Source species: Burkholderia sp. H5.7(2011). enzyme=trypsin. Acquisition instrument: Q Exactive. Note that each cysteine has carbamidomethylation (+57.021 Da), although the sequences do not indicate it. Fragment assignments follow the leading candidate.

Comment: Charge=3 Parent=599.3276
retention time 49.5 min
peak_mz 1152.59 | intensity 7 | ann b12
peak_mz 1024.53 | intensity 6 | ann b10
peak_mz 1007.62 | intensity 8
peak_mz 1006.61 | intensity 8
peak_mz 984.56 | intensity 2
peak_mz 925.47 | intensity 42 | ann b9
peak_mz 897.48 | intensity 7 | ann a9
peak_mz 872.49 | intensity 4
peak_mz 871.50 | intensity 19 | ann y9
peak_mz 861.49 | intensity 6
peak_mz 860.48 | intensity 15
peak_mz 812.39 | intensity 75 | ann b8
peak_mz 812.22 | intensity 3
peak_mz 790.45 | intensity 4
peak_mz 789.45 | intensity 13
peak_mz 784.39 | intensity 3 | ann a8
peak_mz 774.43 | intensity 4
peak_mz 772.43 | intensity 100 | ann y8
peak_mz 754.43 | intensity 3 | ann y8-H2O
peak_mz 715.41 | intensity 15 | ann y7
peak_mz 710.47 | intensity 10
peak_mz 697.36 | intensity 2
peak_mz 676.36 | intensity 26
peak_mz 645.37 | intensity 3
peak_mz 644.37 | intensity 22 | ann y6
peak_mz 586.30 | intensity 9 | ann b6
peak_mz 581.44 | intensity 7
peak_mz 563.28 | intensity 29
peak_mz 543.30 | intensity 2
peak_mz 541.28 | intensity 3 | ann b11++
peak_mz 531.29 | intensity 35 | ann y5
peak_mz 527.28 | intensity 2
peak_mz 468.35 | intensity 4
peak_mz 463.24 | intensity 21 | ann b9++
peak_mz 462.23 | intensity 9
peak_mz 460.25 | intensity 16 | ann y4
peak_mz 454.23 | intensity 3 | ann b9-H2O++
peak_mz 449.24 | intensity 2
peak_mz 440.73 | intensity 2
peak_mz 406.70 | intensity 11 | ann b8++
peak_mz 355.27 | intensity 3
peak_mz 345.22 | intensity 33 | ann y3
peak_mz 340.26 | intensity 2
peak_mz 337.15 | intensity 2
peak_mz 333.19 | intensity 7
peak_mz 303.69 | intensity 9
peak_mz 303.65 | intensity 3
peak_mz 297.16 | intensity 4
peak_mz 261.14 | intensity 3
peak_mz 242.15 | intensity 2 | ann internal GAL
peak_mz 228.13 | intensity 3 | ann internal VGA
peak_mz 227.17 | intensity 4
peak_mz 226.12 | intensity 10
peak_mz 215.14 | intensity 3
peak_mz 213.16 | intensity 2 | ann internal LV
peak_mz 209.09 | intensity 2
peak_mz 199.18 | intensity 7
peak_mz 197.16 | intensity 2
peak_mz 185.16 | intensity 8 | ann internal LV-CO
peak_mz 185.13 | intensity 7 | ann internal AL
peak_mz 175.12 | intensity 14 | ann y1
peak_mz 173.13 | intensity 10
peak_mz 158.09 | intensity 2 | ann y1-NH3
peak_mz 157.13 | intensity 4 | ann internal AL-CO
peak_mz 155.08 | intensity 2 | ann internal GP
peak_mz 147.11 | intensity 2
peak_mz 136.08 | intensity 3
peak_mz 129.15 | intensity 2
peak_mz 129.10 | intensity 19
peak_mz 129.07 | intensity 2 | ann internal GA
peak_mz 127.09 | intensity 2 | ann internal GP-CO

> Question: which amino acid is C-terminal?
It is arginine (R).

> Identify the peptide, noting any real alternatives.
  DGRLSGPELVGALADGLR [high]

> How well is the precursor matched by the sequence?
Computed m/z 599.3269, giving +1.2 ppm error.

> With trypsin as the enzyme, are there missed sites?
1 left uncut: after R3.

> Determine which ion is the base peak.
The peak at m/z 772.43 comes from y8, that is, the last 8 residues (GALADGLR), charge 1+.

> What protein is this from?
Phosphomannomutase/phosphoglucomutase (DPR02_18490, A0AAQ0FBA5, Burkholderia cepacia), residues 49 to 66; number of other genes with the same peptide: 17.